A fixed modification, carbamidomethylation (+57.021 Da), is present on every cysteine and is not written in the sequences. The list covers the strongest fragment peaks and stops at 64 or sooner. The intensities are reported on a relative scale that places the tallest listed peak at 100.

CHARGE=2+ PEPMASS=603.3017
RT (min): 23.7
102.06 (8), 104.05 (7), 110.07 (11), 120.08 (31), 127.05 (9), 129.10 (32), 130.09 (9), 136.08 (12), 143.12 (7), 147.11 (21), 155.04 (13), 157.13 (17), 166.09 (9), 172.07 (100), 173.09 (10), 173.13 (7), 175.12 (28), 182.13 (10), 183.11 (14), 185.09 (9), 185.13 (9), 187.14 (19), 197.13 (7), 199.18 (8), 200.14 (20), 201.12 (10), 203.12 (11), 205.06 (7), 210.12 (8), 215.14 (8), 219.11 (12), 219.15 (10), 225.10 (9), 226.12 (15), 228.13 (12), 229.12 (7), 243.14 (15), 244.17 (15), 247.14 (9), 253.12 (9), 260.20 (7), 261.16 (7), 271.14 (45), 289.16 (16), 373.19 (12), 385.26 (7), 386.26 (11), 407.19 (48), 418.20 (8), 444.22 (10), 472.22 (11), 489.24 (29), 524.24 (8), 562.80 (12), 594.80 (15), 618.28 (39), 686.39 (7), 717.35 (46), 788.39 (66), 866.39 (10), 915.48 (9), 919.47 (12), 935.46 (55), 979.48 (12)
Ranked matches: {"GNVFAVEAENR": "99%"}
PTMs: none
Chemical formula: C51H80N16O18
Precursor error: +4.3 ppm
Share of listed intensity explained: 51%
Protein: 3'-5' RNA helicase YTHDC2 (YTHDC2, Q9H6S0)
Taxon: Homo sapiens
Order not fixed by the main ion series: G1-N2
Assigned peaks:
* 102.06 = Imm-E
* 120.08 = Imm-F
* 155.04 = b2-NH3
* 172.07 = b2
* 175.12 = y1
* 201.12 = int VE-CO
* 219.11 = int FA
* 219.15 = int VF-CO
* 229.12 = int VE
* 243.14 = a3
* 247.14 = int VF
* 271.14 = b3
* 289.16 = y2
* 418.20 = b4
* 472.22 = b5-NH3
* 489.24 = b5
* 618.28 = y5
* 717.35 = b7
* 788.39 = b8
* 935.46 = y8

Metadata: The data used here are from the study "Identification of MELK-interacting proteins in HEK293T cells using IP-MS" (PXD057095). The sample was obtained from Homo sapiens. Sample conditions: strain: HEK293T; material: cell lysate; extract: anti-FLAG immunoprecipitate, 3×FLAG peptide eluate; time: 48 h after transfection. The proteins underwent trypsin digestion. Spectra from Q Exactive HF, fragmentation method HCD.